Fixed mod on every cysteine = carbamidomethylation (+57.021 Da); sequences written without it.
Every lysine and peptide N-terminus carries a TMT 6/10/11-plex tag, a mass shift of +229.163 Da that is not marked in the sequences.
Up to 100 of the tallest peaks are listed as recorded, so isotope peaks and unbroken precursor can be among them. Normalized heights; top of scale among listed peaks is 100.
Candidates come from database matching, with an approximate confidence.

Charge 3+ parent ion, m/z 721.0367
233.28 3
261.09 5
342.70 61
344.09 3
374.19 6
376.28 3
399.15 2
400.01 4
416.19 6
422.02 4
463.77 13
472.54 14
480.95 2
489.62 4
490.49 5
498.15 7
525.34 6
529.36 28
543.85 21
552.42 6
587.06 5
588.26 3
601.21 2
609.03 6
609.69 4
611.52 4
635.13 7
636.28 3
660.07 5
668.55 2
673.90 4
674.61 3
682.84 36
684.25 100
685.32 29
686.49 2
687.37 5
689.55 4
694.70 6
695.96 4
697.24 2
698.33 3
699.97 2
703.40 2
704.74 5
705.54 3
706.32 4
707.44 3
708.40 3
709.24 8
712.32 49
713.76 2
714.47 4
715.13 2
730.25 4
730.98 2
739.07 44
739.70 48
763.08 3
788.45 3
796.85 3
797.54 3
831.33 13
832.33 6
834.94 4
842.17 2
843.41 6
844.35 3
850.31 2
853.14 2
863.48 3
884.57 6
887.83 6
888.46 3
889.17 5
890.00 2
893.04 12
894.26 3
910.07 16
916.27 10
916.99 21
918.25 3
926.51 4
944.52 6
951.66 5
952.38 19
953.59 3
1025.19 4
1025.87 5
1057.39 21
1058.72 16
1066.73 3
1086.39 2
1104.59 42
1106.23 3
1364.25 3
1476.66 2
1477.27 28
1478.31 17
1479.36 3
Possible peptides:
  VAEGQETCPYLPPFPAR (0.99)
Modified residues: only the fixed ones; Calculated monoisotopic mass: 2160.0877 Da; Precursor error: +0.3 ppm; Explained intensity: 47%; Backbone bonds with an ion: 7 of 16; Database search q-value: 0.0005; From protein: Large ribosomal subunit protein mL38 (Mrpl38, Q8K2M0); Measured neutral mass: 2160.088 Da
Fragment annotation: y6(2+) (342.70) | b7(2+) or y8-17(2+) (472.54) | y9(2+) or b3 (529.36) | b8-18(2+) (543.85) | b10(2+) (682.84) | y6 (684.25) | y6 13C (685.32) | b11(2+) (739.70) | b6 (843.41) | b6 13C (844.35) | b14(2+) (910.07) | y16(2+) (916.99) | b7 (944.52) | y9 (1057.39) | b8 (1104.59)

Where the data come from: Species listed for the study: Homo sapiens and Mus musculus. Sample details: material: hippocampus; tmt channels: Ubqln2 knockout and wild type littermates mixed; method: TMT10-plex SPS-MS3, Orbitrap Fusion; fraction: 4. Proteins were subjected to digestion with trypsin. The method of fragmentation was CID. Fragment tolerance: 0.5 m/z.